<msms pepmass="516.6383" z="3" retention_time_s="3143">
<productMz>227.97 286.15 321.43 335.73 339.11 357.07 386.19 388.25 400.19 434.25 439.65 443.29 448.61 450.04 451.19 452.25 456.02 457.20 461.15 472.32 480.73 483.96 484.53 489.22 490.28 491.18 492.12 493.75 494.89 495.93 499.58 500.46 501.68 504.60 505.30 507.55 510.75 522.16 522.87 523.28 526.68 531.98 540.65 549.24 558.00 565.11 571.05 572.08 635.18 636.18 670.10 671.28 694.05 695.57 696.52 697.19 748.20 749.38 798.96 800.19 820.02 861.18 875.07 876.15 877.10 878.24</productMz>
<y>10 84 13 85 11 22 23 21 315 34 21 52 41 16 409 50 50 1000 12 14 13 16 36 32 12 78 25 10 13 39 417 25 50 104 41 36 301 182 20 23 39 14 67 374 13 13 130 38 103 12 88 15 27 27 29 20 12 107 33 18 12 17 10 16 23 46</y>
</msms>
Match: (tmtpro)-EHVENLAK(tmtpro) [0.99]
Modifications: a TMTpro tag on the N-terminus and a TMTpro tag on K8 | Error: -2.2 ppm | Intensity explained: 69% | Measured neutral mass: 1546.893 Da | Order not fixed by the main ion series: E1-H2
Fragment ions:
y1: 451.19
y2: 522.16
y3: 635.18
y4: 749.38
y5: 878.24
y5++: 439.65
y6++: 489.22
b2: 571.05
b2++: 286.15
b3: 670.10
b3++: 335.73
b4++: 400.19
b5++: 457.20
b7++: 549.24
b6-H2O++: 504.60
precursor-H2O+++: 510.75
y1 isotope: 452.25
b2 isotope: 572.08
y3 isotope: 636.18
b3 isotope: 671.28

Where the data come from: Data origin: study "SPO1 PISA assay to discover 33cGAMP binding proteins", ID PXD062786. Organism: Bacillus phage SPO1. Infected lysate plus ligand (200 µM) heated 48–58 °C; soluble fraction reduced, alkylated, precipitated, trypsin/LysC digested, TMTpro 16-plex labelled, pooled, high-pH fractionated (6); Orbitrap Eclipse with FAIMS, 180-min nanoLC, SPS-MS3 quantification. Recorded for this sample: material: phage-infected cell lysate; extract: soluble protein after heat treatment (PISA); multiplexed conditions: buffer control, 3′3′-cGAMP 200 µM, 3′3′-cGG 200 µM; heat gradient 48–58 °C. Proteolytic enzyme: trypsin. Which instrument and fragmentation? Orbitrap Eclipse and CID. MS2 resolution: low (0.5 m/z tolerance).